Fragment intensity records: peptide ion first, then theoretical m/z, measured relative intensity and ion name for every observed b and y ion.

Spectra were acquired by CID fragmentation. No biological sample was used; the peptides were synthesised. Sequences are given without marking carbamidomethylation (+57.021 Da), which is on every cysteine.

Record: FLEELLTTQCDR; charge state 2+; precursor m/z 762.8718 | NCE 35
m/z 261.160 intensiteit 4 b2+; m/z 290.146 intensiteit 3 y2+; m/z 390.202 intensiteit 6 b3+; m/z 447.211 intensiteit 1 y7++; m/z 450.177 intensiteit 24 y3+; m/z 519.245 intensiteit 12 b4+;
m/z 568.274 intensiteit 3 y9++; m/z 578.235 intensiteit 37 y4+; m/z 632.329 intensiteit 35 b5+; m/z 679.283 intensiteit 49 y5+; m/z 689.338 intensiteit 4 y11++; m/z 745.413 intensiteit 100 b6+;
m/z 780.331 intensiteit 98 y6+; m/z 846.461 intensiteit 23 b7+; m/z 893.415 intensiteit 55 y7+; m/z 947.508 intensiteit 10 b8+; m/z 1006.499 intensiteit 18 y8+; m/z 1075.567 intensiteit 10 b9+;
m/z 1135.541 intensiteit 12 y9+; m/z 1235.598 intensiteit 7 b10+; m/z 1264.584 intensiteit 9 y10+; m/z 1350.625 intensiteit 6 b11+; m/z 1377.668 intensiteit 2 y11+

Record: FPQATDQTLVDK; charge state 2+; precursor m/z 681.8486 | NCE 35
m/z 245.128 intensiteit 4 b2+; m/z 262.140 intensiteit 10 y2+; m/z 352.203 intensiteit 1 y6++; m/z 361.208 intensiteit 7 y3+; m/z 373.187 intensiteit 4 b3+; m/z 444.224 intensiteit 7 b4+;
m/z 460.240 intensiteit 6 y8++; m/z 474.292 intensiteit 6 y4+; m/z 545.272 intensiteit 4 b5+; m/z 559.788 intensiteit 5 y10++; m/z 575.340 intensiteit 8 y5+; m/z 608.314 intensiteit 100 y11++;
m/z 660.299 intensiteit 12 b6+; m/z 703.398 intensiteit 10 y6+; m/z 788.357 intensiteit 3 b7+; m/z 818.425 intensiteit 14 y7+; m/z 889.405 intensiteit 2 b8+; m/z 919.473 intensiteit 26 y8+;
m/z 990.510 intensiteit 33 y9+; m/z 1002.489 intensiteit 4 b9+; m/z 1101.557 intensiteit 17 b10+; m/z 1118.569 intensiteit 15 y10+; m/z 1215.622 intensiteit 1 y11+; m/z 1216.584 intensiteit 5 b11+

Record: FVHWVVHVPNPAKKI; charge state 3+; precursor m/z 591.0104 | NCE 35
m/z 230.168 intensiteit 2 y4++; m/z 247.144 intensiteit 5 b2+; m/z 260.197 intensiteit 11 y2+; m/z 335.716 intensiteit 1 y6++; m/z 384.203 intensiteit 69 b3+; m/z 384.242 intensiteit 69 y7++;
m/z 388.292 intensiteit 5 y3+; m/z 433.777 intensiteit 32 y8++; m/z 453.243 intensiteit 93 b7++; m/z 459.329 intensiteit 3 y4+; m/z 502.777 intensiteit 70 b8++; m/z 551.303 intensiteit 11 b9++;
m/z 556.382 intensiteit 38 y5+; m/z 570.282 intensiteit 11 b4+; m/z 601.374 intensiteit 7 y11++; m/z 608.325 intensiteit 8 b10++; m/z 656.851 intensiteit 3 b11++; m/z 669.351 intensiteit 5 b5+;
m/z 670.425 intensiteit 8 y6+; m/z 692.370 intensiteit 17 b12++; m/z 694.414 intensiteit 75 y12++; m/z 756.417 intensiteit 19 b13++; m/z 762.944 intensiteit 90 y13++; m/z 767.477 intensiteit 100 y7+;
m/z 768.419 intensiteit 63 b6+; m/z 812.478 intensiteit 4 y14++; m/z 820.465 intensiteit 11 b14++; m/z 866.546 intensiteit 5 y8+; m/z 905.478 intensiteit 16 b7+; m/z 1003.605 intensiteit 2 y9+;
m/z 1004.547 intensiteit 23 b8+; m/z 1201.742 intensiteit 1 y11+; m/z 1215.642 intensiteit 2 b10+; m/z 1383.732 intensiteit 1 b12+

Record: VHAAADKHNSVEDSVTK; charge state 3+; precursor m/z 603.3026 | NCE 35
m/z 174.118 intensiteit 1 y3++; m/z 190.108 intensiteit 1 b4++; m/z 237.135 intensiteit 20 b2+; m/z 248.160 intensiteit 2 y2+; m/z 275.148 intensiteit 1 y5++; m/z 283.140 intensiteit 1 b6++;
m/z 308.172 intensiteit 8 b3+; m/z 339.669 intensiteit 1 y6++; m/z 347.188 intensiteit 1 b7++; m/z 347.229 intensiteit 1 y3+; m/z 379.209 intensiteit 2 b4+; m/z 389.203 intensiteit 1 y7++;
m/z 415.717 intensiteit 1 b8++; m/z 432.719 intensiteit 1 y8++; m/z 434.261 intensiteit 8 y4+; m/z 450.246 intensiteit 2 b5+; m/z 472.738 intensiteit 3 b9++; m/z 489.741 intensiteit 1 y9++;
m/z 516.255 intensiteit 2 b10++; m/z 549.288 intensiteit 5 y5+; m/z 558.270 intensiteit 21 y10++; m/z 565.273 intensiteit 18 b6+; m/z 622.318 intensiteit 13 y11++; m/z 630.310 intensiteit 1 b12++;
m/z 678.330 intensiteit 5 y6+; m/z 679.831 intensiteit 4 y12++; m/z 687.823 intensiteit 8 b13++; m/z 693.368 intensiteit 4 b7+; m/z 715.350 intensiteit 4 y13++; m/z 731.339 intensiteit 1 b14++;
m/z 750.868 intensiteit 20 y14++; m/z 777.399 intensiteit 17 y7+; m/z 780.874 intensiteit 1 b15++; m/z 786.387 intensiteit 100 y15++; m/z 830.427 intensiteit 1 b8+; m/z 831.398 intensiteit 2 b16++;
m/z 864.431 intensiteit 6 y8+; m/z 944.470 intensiteit 1 b9+; m/z 978.474 intensiteit 7 y9+; m/z 1031.502 intensiteit 1 b10+; m/z 1115.533 intensiteit 4 y10+; m/z 1130.570 intensiteit 1 b11+;
m/z 1243.628 intensiteit 1 y11+; m/z 1358.655 intensiteit 1 y12+